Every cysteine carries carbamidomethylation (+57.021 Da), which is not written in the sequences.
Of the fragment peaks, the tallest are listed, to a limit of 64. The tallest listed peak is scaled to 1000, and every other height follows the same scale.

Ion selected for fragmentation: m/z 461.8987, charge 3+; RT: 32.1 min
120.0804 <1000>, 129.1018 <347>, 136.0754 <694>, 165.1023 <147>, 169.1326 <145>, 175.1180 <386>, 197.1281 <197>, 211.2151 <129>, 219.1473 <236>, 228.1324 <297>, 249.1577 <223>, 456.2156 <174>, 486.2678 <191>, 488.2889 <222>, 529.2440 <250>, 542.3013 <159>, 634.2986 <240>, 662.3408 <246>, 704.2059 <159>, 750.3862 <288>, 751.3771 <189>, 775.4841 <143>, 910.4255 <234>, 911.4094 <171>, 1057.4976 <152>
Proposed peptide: VQVFCFDGKQR
Confidence in the match: 0.99
Chemical formula: C61H94N18O17S; Calculated mass: 1382.6765 Da; Matched intensity: 49%; From protein: Eukaryotic translation initiation factor 4C (eif-1.a, Q9TXU7); Position in protein: 47-57; Organism: Caenorhabditis elegans
Ions assigned:
120.0804 immonium F
175.1180 y1
228.1324 b2
750.3862 y6
529.2440 y8^2+
634.2986 b5
910.4255 y7
488.2889 y4
456.2156 precursor-NH3^3+
1057.4976 y8

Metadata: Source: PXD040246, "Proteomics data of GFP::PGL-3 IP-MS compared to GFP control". The sample originates from Caenorhabditis elegans. Conditions of this sample: material: embryos; treatment: heat stress (26 °C); extract: GFP-Trap immunoprecipitation. Protease for the digest: trypsin. MS2 spectra: HCD, acquired on Orbitrap Exploris 480.